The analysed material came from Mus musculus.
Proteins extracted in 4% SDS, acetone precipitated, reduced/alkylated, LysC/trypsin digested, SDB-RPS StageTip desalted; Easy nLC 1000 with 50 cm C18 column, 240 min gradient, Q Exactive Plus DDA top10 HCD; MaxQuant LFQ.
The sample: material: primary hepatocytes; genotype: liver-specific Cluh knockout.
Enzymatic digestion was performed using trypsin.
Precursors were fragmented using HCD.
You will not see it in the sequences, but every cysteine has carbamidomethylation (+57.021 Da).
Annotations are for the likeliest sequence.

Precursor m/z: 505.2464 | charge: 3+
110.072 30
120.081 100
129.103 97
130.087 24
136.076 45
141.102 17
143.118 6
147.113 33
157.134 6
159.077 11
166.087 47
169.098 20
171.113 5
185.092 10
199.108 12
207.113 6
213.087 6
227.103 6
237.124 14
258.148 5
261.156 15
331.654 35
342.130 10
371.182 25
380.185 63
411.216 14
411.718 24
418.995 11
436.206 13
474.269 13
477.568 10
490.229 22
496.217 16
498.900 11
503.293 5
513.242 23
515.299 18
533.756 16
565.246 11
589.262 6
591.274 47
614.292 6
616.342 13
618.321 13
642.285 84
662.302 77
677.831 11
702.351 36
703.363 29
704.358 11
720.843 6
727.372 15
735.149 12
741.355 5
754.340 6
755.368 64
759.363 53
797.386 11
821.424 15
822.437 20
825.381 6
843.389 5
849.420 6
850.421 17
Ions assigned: 147.113 y1; 261.156 y3; 490.229 y6; 591.274 y7; 759.363 y9; 380.185 y9²⁺; 513.242 b5; 642.285 b6; 755.368 b7; 129.103 y1-H2O; 130.087 y1-NH3; 741.355 y9-H2O; 371.182 y9-H2O²⁺; 496.217 b5-NH3; 614.292 a6; 727.372 a7; 141.102 internal PA-CO; 159.077 internal TG; 169.098 internal PA; 185.092 internal SP; 213.087 internal PD; 342.130 internal PDE
Top hit: GRSPDELPATGGDGGK
P(correct): 99%
Chemical formula: C61H100N20O25
Monoisotopic mass: 1512.7168 Da
Precursor error: +0.3 ppm
Bond coverage: 7 of 15
Protein: Protein diaphanous homolog 1 (Diaph1, O08808)
Protein positions: 20-35
Species: Mus musculus
Observed mass: 1512.717 Da